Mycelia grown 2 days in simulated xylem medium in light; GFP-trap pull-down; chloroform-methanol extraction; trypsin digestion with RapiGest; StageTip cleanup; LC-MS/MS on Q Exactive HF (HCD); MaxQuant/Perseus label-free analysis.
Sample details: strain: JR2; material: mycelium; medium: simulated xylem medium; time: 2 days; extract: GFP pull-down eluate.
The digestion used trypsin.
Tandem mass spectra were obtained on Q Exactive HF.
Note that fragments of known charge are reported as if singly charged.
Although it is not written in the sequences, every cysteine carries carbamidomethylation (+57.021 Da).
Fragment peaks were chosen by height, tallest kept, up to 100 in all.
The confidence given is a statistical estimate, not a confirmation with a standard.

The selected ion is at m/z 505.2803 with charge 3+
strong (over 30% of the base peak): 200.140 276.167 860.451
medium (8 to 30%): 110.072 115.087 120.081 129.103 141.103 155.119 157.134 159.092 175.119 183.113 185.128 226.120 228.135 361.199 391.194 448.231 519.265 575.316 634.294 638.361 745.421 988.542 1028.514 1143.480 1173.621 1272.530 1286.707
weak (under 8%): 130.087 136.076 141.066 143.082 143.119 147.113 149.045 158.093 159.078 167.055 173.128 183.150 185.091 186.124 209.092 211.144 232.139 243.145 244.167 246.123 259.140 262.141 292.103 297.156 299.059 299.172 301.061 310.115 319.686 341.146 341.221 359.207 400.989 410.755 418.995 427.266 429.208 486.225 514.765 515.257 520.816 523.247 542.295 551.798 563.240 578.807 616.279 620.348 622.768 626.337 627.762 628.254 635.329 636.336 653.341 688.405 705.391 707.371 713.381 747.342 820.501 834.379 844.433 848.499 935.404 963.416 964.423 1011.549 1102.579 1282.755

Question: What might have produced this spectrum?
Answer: NILANKDGLALDTR (prob. 99%)

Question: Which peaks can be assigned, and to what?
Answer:
157.134: internal LA-28
158.093: y1-17
175.119: y1
185.128: internal LA
200.140: a2
228.135: b2
243.145: internal NK
259.140: y2-17
276.167: y2
299.172: internal LAN
341.221: b3
391.194: y3
427.266: internal LANK
429.208: internal ANKD
551.798: y10^2
575.316: y5
578.807: y11-17^2
688.405: y6
745.421: y7
860.451: y8
988.542: y9
1102.579: y10
1173.621: y11
1286.707: y12

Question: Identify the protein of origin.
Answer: ATP-dependent 6-phosphofructokinase (BJF96_g7859, A0A2J8BVE9), residues 270 to 283.

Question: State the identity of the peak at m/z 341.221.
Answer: Assignment for m/z 341.221: b3, i.e. the first 3 residues (NIL), charge 1+.